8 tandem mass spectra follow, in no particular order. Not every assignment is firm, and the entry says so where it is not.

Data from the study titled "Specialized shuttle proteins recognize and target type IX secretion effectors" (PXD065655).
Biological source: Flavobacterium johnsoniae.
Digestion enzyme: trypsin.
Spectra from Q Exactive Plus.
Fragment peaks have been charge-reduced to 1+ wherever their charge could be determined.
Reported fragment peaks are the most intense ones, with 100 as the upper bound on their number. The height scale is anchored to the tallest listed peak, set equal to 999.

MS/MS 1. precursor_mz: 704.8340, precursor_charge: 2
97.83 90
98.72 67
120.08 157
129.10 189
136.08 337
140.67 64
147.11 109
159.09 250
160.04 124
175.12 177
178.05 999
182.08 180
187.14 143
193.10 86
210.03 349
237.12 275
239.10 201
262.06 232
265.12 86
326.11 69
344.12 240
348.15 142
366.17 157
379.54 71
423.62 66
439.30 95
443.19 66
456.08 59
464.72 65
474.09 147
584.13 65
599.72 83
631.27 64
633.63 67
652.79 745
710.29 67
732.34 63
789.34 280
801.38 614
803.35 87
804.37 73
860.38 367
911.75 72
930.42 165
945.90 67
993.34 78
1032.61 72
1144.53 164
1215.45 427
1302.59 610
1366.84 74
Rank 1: TYTIEPAQDGE[+57.0215]K 20%; or TYTIEPAQD[+57.0215]GEK 20%
The peaks do not settle the modification site.
Annotated peaks for the first candidate: 129.10 (y1-H2O); 136.08 (imm(Y)); 147.11 (y1); 237.12 (a2); 265.12 (b2); 348.15 (b3-H2O); 366.17 (b3); 801.38 (y7); 930.42 (y8); 1144.53 (y10)

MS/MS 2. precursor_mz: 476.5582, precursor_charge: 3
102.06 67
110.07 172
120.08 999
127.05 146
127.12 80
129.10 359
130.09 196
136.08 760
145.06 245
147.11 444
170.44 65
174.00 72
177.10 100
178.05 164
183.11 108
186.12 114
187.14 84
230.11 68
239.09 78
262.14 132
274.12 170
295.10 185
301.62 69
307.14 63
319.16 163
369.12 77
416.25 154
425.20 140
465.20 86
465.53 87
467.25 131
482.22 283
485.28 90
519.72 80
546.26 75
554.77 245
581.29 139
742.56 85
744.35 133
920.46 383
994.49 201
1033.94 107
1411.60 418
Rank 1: DGFNHIYVYD[+57.0215]K 70%
Annotated peaks: 110.07 (imm(H)); 120.08 (imm(F)); 129.10 (y1-H2O); 130.09 (y1-NH3); 136.08 (imm(Y)); 145.06 (a2); 147.11 (y1); 319.16 (y2); 465.20 (y3-NH3); 482.22 (y3); 554.77 (y8^2); 581.29 (y4); 744.35 (y5); 994.49 (y7)

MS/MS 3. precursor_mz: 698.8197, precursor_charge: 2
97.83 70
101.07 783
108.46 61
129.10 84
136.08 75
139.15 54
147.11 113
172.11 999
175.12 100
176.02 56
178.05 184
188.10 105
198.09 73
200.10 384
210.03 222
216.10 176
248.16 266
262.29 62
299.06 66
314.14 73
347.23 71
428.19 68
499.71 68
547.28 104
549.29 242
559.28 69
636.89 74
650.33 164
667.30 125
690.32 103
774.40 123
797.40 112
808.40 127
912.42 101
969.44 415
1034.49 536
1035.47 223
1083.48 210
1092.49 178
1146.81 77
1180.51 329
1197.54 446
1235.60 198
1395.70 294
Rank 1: [+57.0215]-AANNGDFTSDVTK 65%
Annotated peaks: 101.07 (a1); 129.10 (y1-H2O); 147.11 (y1); 172.11 (a2); 200.10 (b2); 248.16 (y2); 314.14 (b3); 347.23 (y3); 428.19 (b4); 549.29 (y5); 650.33 (y6); 690.32 (prec-NH3^2); 797.40 (y7); 912.42 (y8); 969.44 (y9); 1083.48 (y10); 1180.51 (y11-NH3); 1197.54 (y11)

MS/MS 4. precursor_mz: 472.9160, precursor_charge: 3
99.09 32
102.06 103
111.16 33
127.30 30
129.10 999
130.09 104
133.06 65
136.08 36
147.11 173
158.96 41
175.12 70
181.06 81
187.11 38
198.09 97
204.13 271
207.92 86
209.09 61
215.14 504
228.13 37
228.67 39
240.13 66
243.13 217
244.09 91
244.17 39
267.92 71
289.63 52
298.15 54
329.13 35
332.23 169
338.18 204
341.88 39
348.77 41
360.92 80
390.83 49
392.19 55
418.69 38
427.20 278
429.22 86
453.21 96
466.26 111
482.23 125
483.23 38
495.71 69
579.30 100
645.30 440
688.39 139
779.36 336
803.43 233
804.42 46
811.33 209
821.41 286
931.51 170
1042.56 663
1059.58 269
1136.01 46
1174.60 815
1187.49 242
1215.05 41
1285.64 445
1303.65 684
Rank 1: LEDQKDENIK[+57.0215]K 65%; or LEDQKDE[+57.0215]NIKK 5%
The peaks do not settle the modification site.
Annotated peaks for the first candidate: 102.06 (imm(E)); 129.10 (y1-H2O); 130.09 (y1-NH3); 147.11 (y1); 215.14 (a2); 228.13 (internal NI); 243.13 (b2); 244.09 (internal DQ); 332.23 (y2); 466.26 (y7^2); 579.30 (y9-NH3^2); 803.43 (y6); 931.51 (y7); 1042.56 (y8-NH3); 1059.58 (y8); 1174.60 (y9); 1285.64 (y10-H2O); 1303.65 (y10)

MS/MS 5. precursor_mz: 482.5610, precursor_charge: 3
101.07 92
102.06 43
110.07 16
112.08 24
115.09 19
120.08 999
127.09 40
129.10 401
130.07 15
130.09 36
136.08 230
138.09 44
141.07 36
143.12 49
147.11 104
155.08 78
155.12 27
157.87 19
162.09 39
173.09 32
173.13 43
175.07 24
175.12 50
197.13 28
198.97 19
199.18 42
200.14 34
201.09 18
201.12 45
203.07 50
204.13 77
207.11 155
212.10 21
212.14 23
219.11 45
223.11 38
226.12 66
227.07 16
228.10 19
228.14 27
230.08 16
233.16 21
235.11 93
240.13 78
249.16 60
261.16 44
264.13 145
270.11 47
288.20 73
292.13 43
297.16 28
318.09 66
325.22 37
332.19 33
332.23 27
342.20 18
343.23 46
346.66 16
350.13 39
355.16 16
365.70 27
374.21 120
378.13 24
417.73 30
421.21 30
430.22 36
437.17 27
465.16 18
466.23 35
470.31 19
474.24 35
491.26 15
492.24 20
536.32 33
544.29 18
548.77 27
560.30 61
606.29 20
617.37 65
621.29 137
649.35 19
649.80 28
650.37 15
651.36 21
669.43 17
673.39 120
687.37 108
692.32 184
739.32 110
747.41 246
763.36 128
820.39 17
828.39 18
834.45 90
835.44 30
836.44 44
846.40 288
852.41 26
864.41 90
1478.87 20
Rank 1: FSDDFSPNGFK[+57.0215]K 75%
Annotated peaks: 120.08 (imm(F)); 129.10 (y1-H2O); 130.09 (y1-NH3); 147.11 (y1); 207.11 (a2); 235.11 (b2); 318.09 (internal SDD); 332.23 (y2); 350.13 (b3); 365.70 (y6-NH3^2); 374.21 (y6^2); 378.13 (internal DDF); 417.73 (y7^2); 437.17 (a4); 465.16 (b4); 491.26 (y8^2); 536.32 (y4); 548.77 (y9^2); 606.29 (y10^2); 649.80 (y11^2); 650.37 (y5); 747.41 (y6); 834.45 (y7)

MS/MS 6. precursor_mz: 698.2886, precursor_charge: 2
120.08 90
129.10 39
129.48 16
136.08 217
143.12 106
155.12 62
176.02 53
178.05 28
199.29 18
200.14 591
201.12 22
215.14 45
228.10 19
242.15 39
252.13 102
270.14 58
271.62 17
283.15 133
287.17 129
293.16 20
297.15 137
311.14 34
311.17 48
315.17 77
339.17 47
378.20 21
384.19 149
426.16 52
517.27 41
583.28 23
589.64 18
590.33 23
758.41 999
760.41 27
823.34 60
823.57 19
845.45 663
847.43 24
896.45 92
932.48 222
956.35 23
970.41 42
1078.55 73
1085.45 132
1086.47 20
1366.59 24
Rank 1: YFDFGD[+57.0215]SESGSK 20%; or YFDFGDSE[+57.0215]SGSK 20%
The peaks do not settle the modification site.
Annotated peaks for the first candidate: 120.08 (imm(F)); 129.10 (y1-H2O); 136.08 (imm(Y)); 283.15 (a2); 311.14 (b2); 378.20 (y4); 426.16 (b3); 823.34 (y8); 970.41 (y9); 1085.45 (y10)

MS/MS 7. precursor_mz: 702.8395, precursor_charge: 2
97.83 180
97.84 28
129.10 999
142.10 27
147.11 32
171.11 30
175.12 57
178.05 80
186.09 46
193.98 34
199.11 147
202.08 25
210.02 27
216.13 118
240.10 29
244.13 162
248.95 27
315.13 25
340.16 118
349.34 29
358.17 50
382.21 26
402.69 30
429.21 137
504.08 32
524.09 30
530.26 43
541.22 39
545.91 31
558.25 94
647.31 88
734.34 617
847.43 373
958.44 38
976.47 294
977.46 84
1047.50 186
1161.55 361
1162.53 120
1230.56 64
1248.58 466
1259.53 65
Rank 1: [+57.0215]-VSNAEISSEQQR 75%
Annotated peaks: 129.10 (a1); 175.12 (y1); 186.09 (internal NA); 216.13 (a2); 244.13 (b2); 340.16 (b3-H2O); 358.17 (b3); 429.21 (b4); 530.26 (a5); 541.22 (b5-NH3); 558.25 (b5); 647.31 (y5); 734.34 (y6); 847.43 (y7); 976.47 (y8); 1047.50 (y9); 1161.55 (y10); 1230.56 (b11); 1248.58 (y11)

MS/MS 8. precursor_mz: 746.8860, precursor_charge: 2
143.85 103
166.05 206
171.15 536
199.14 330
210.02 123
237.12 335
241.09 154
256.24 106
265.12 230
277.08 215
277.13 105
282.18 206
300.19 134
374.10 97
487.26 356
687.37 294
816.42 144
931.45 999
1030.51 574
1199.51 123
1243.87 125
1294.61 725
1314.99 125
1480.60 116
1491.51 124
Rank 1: unknown